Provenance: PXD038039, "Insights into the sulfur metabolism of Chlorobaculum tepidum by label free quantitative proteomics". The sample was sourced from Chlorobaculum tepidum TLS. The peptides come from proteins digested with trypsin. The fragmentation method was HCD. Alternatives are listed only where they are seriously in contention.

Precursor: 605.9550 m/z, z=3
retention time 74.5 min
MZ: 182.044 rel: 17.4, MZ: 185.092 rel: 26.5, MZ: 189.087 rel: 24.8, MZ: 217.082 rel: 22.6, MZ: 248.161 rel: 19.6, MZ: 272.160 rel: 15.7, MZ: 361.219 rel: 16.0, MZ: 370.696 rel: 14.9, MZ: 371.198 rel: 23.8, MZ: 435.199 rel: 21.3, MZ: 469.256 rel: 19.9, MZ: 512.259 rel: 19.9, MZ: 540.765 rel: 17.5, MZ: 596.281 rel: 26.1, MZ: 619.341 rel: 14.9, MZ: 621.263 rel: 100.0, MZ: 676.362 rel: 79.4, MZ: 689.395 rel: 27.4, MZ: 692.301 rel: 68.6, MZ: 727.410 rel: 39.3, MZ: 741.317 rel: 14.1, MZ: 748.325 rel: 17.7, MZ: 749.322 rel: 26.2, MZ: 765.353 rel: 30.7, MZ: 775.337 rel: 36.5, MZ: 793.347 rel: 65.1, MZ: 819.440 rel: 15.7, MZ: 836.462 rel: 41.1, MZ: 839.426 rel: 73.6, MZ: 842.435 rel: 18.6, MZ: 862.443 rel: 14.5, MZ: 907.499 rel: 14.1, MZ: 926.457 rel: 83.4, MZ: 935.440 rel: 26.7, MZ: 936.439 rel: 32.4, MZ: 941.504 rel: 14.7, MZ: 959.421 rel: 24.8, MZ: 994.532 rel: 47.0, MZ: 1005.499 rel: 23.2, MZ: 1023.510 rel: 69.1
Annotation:
internal-PS: 185.092
b3: 435.199
y9 2+: 512.259
y5: 619.341
b5: 621.263
y6: 676.362
b6: 692.301
a7: 765.353
b7-H2O: 775.337
b7: 793.347
y7: 839.426
y8: 926.457
b9-H2O: 959.421
y9-H2O: 1005.499
y9: 1023.510
Leading candidate: RYDADATPSYGTETLR (prob. 0.99)
Modifications: none
Formula: C77H118N22O29
Theoretical neutral mass: 1814.8435 Da
Error: -0.2 ppm
Share of listed intensity explained: 56%
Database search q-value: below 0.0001
Protein match: Divinyl chlorophyllide a 8-vinyl-reductase, chloroplastic (CT1063, Q8KDI7)
Residues: 307-322
Order not shown by the fragments: R1-D3, A4-D5, T12-R16
Apparently also in the isolation window: SESAFNTTVVR (2+, m/z 605.81): b2 217.082, y6 689.395, y7 836.462, y8 907.499, y9 994.532